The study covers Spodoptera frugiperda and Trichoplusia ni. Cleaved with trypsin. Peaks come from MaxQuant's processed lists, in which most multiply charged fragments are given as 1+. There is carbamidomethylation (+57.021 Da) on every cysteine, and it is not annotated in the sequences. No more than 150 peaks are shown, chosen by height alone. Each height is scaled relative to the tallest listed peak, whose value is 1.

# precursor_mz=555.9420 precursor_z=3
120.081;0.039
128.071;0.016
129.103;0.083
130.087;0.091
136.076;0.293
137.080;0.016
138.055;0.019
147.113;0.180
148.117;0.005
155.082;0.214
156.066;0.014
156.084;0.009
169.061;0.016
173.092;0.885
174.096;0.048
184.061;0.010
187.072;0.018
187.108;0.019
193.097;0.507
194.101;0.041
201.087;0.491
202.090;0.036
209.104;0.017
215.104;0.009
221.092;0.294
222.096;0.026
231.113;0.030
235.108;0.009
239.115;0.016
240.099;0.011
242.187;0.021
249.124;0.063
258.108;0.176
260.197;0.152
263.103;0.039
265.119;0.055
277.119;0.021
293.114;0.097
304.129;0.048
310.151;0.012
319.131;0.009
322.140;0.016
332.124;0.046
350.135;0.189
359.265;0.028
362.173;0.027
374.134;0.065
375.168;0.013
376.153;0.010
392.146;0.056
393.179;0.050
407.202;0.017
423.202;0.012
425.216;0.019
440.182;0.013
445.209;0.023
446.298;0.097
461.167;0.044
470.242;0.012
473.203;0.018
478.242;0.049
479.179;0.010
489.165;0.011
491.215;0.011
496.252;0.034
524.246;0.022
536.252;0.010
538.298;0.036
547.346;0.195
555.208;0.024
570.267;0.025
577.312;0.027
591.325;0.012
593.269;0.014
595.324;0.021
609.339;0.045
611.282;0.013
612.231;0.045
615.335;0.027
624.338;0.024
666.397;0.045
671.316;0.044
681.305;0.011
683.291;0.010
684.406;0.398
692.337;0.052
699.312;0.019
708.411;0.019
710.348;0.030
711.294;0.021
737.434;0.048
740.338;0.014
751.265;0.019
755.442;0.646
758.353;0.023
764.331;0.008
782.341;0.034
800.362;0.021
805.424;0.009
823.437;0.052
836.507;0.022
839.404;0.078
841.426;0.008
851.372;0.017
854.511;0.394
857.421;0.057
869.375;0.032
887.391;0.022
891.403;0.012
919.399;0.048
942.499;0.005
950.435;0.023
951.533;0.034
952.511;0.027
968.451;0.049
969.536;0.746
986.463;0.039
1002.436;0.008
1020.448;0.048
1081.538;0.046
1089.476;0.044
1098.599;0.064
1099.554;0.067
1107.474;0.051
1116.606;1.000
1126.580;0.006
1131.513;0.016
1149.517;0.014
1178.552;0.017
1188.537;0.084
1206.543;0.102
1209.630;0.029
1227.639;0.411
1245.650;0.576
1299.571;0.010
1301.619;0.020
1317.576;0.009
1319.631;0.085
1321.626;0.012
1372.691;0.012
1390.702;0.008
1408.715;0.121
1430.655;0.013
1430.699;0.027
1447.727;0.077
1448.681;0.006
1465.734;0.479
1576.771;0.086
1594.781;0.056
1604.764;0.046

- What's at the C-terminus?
  K = lysine.

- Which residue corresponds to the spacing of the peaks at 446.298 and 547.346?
  The observed gap, 101.048, agrees with the residue mass of threonine (T), 101.048.

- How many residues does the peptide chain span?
  15 residues in total.

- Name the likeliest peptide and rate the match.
  AEGYEFDVAHTSVLK (0.99)

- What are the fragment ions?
  147.11: y_1, 260.20: y_2, 359.27: y_3, 446.30: y_4, 547.35: y_5, 684.41: y_6, 755.44: y_7, 854.51: y_8, 969.54: y_9, 1116.61: y_10, 1245.65: y_11, 1408.72: y_12, 470.24: y_12³⁺, 1465.73: y_13, 1594.78: y_14, 201.09: b_2, 258.11: b_3, 129.10: y_1-H2O, 130.09: y_1-NH3, 242.19: y_2-H2O, 666.40: y_6-H2O, 737.43: y_7-H2O, 836.51: y_8-H2O, 951.53: y_9-H2O, 952.51: y_9-NH3, 1098.60: y_10-H2O, 1227.64: y_11-H2O, 1390.70: y_12-H2O, 1447.73: y_13-H2O, 1576.77: y_14-H2O, 240.10: b_3-H2O, 173.09: a_2, 169.06: internal EG-H2O, 187.07: internal EG, 187.11: internal SV, 193.10: internal GY-CO, 209.10: internal AH, 215.10: internal DV, 221.09: internal GY, 235.11: internal FD-CO, 239.12: internal HT, 249.12: internal EF-CO, 263.10: internal FD, 265.12: internal YE-CO, 277.12: internal EF, 293.11: internal YE, 310.15: internal AHT, 332.12: internal EGY-H2O, 350.14: internal EGY, 362.17: internal FDV, 374.13: internal EFD-H2O, 392.15: internal EFD, 423.20: internal DVAH, 425.22: internal HTSV, 440.18: internal YEF, 479.18: internal EGYE, 491.22: internal EFDV, 555.21: internal YEFD, 120.08: imm. F, 136.08: imm. Y, 137.08: imm. Y iso1, 148.12: y_1 iso1, 174.10: a_2 iso1, 194.10: internal GY-CO iso1, 202.09: b_2 iso1, 222.10: internal GY iso1